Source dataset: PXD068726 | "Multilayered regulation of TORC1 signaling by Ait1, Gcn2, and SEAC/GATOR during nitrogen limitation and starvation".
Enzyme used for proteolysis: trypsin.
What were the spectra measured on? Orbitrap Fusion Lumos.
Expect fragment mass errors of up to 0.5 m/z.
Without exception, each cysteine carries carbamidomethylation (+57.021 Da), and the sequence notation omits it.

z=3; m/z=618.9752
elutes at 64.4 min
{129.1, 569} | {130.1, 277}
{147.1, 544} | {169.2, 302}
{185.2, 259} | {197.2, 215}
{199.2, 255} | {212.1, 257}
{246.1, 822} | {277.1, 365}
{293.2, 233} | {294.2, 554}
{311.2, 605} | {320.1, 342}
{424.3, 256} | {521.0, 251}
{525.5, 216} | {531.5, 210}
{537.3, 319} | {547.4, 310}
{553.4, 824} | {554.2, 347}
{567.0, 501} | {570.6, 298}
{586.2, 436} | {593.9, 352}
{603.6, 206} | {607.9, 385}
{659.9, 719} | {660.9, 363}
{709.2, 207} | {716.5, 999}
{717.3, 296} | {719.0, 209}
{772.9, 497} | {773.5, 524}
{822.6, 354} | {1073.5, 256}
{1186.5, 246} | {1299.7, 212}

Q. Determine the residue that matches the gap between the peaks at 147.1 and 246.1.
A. That is a gap of 99.0, so it matches valine (V) (residue mass 99.1).

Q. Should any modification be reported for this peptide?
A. No reportable modification.

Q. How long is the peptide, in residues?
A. The peptide has 16 residues.

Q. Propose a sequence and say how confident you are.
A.
1. NPVILADACCSRHDVK, probability 99%

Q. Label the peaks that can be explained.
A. y_1 +K at 147.1; y_2 +V at 246.1; y_8²⁺ at 531.5; y_9²⁺ +A at 567.0; y_11²⁺ +AD at 659.9; y_12²⁺ +L at 716.5; y_13²⁺ +I at 772.9; y_14²⁺ +V at 822.6; b_2 +NP at 212.1; b_3 +V at 311.2; b_4 +I at 424.3; b_5 +L at 537.3; b_15³⁺ at 570.6; y_1-H2O at 129.1; b_3-H2O at 293.2; b_3-NH3 at 294.2

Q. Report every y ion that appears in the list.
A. y1, y2, y8, y9, y11, y12, y13 and y14.

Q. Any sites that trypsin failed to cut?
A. Cleavage was missed after R12, for a total of 1.

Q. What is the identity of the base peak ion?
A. m/z 716.5 is y_12²⁺: the last 12 residues (LADACCSRHDVK), charge 2+.

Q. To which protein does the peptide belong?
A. Pyruvate decarboxylase isozyme 1 (PDC1, P06169), residues 213 to 228.